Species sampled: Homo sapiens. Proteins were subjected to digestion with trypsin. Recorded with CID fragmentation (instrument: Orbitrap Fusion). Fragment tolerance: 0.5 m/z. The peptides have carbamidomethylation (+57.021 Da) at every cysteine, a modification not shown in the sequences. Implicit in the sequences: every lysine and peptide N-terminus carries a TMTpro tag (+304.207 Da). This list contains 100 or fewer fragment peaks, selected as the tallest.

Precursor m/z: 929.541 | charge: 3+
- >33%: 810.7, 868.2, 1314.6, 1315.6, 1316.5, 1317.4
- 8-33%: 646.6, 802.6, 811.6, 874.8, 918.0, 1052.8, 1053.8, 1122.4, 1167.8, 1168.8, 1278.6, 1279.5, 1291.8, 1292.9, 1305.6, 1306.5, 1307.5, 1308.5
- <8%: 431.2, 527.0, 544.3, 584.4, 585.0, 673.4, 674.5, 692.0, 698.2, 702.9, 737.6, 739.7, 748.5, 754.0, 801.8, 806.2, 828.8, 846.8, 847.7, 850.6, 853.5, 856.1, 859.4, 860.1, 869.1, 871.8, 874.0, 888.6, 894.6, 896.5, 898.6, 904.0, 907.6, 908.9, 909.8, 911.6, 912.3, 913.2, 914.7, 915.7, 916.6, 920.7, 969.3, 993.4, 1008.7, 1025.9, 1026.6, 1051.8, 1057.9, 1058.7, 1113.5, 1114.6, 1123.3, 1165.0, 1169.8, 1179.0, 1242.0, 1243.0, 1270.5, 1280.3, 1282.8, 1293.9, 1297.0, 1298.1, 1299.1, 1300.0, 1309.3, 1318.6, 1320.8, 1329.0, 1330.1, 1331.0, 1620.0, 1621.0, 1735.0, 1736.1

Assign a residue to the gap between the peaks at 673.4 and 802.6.
The gap is 129.2, which matches glutamate (E), residue mass 129.0.

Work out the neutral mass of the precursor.
2785.601 Da, i.e. (m/z − 1.00728) × 3.

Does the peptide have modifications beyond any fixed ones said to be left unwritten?
None to report.

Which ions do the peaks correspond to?
y4 544.3
y5 673.4
y6 802.6
y8 1291.8
y11 1620.0
y11(2+) 810.7
y12 1735.0
y12(2+) 868.2
b1 737.6
b2 850.6
b4 1052.8
b5 1167.8
b11(2+) 1057.9
b12(2+) 1122.4
b15(2+) 1306.5
b3-NH3 920.7
a3 909.8
y8(2+) or y14(3+) 646.6
y5 M+1 674.5
b4 M+1 1053.8
b5 M+1 1168.8
y8 M+1 1292.9
y11 M+1 1621.0
y12 M+1 1736.1

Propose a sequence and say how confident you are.
* KLSDDNTIGKEEIQQR (99%)

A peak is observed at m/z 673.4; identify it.
The peak at m/z 673.4 belongs to y5, i.e. the last 5 residues (EIQQR), charge 1+.